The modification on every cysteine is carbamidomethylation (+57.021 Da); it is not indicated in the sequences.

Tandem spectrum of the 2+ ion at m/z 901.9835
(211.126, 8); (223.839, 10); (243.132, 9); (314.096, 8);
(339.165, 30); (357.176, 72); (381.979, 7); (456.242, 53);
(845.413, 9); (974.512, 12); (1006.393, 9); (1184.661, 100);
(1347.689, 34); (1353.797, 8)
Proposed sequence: (+27.99)-ITNVYPLSVELASNVR (prob. 40%)
Neutral mass: 1801.952 Da
Fragment assignments:
- b2, 243.13
- b3-18, 339.17
- b3, 357.18
- b4, 456.24
- y9, 974.51
- y11, 1184.66

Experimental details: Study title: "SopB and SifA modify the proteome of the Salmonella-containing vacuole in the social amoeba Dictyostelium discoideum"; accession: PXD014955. Species in the dataset: Dictyostelium discoideum and Salmonella enterica subsp. enterica serovar Typhimurium str. 14028S. The sample: fraction: gel slice 1. Digest: trypsin. Acquisition: HCD on Q Exactive.